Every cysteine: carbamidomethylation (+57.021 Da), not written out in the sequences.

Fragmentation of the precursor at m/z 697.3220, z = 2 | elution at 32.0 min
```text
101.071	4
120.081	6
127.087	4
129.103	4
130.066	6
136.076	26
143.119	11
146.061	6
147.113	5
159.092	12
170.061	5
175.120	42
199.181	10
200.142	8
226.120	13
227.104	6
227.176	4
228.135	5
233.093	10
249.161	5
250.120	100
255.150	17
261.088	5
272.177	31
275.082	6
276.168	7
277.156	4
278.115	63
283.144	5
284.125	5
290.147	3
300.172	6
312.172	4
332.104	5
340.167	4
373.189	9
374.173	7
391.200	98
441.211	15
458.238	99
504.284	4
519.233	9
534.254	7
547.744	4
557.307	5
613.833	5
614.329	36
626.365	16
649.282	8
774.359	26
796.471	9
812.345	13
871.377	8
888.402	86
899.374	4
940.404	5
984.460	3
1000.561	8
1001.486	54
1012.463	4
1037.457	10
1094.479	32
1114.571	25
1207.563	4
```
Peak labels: y1 175.120; y9 1094.479; a2 272.177; Imm-Y 136.076; y6 812.345; Imm-W 159.092; y8 1037.457; y8^2 519.233; y5 649.282; y4 534.254; y2 276.168; b2 300.172; y7 940.404; int GPQ 283.144; Imm-Q 101.071; y10 1207.563; y9^2 547.744
Suggested sequence: WLGPQYDEETR
How sure: secure, 99%
Calculated mass: 1392.6310 Da; Precursor mass error: -1.1 ppm; Share of listed intensity explained: 21%; Cleavages seen: 9 of 10; Residues the ladder does not order: none
Probable second peptide in the scan: NYLINCGVPADR/2 at m/z 696.34, with b2 278.115; y2 290.147; b3 391.200; y4 458.238; b4 504.284; y5 557.307; y6 614.329; y7 774.359; y8 888.402; y9 1001.486; y10 1114.571

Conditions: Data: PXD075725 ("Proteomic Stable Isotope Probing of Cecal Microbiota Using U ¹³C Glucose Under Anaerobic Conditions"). Proteins extracted from anaerobic cultures, FASP trypsin digestion (30 kDa filters), desalted; 1 µg peptides on XSelect CSH C18 nanoLC, 90 min gradient, Orbitrap Fusion DDA, HCD MS2 at 30,000 resolution, 5 m/z isolation window. Protein cleavage by trypsin. Which instrument and fragmentation? Orbitrap Fusion Lumos and HCD.